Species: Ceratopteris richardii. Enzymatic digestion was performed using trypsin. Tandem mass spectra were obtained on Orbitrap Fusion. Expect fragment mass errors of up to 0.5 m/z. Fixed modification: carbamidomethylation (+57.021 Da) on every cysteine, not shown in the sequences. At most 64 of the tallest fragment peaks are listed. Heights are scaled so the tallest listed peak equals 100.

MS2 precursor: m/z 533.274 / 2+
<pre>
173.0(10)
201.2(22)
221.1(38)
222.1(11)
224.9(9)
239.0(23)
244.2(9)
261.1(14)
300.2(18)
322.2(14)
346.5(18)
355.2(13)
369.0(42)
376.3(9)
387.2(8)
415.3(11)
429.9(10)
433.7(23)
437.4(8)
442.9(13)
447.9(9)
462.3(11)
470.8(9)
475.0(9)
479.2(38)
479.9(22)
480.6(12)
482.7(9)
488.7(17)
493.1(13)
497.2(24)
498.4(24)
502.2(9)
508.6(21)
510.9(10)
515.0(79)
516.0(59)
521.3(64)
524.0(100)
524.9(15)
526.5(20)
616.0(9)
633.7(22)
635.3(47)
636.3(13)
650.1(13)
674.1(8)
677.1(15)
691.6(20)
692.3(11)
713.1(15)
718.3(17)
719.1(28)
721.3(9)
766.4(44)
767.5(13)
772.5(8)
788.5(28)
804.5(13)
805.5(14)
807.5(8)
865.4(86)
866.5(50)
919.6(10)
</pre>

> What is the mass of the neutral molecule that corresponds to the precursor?
Evaluating 2 × (m/z − 1.00728) gives 1064.533 Da.

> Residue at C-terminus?
Lysine, i.e. K.

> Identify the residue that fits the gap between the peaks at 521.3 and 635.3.
For a gap of 114.0, the match is asparagine (N), with residue mass 114.0.

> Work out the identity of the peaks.
- y2, 261.1
- y4, 521.3
- y5, 635.3
- y6, 766.4
- y7, 865.4
- b2, 201.2
- b3, 300.2
- b6, 692.3
- b7, 805.5
- b6-H2O, 674.1
- a2, 173.0
- precursor-H2O^2, 524.0
- y5 isotope, 636.3
- y6 isotope, 767.5
- y7 isotope, 866.5

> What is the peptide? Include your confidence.
AEVMNFLNK
Certainty: 99%

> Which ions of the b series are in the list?
b2, b3, b6 and b7.

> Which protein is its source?
SnoaL-like domain-containing protein (KP509_03G079900, A0A8T2V1F9), residues 54 to 62.

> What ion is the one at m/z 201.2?
The ion b2 gives the peak at m/z 201.2; it corresponds to the first 2 residues (AE), charge 1+.

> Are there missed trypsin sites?
None present.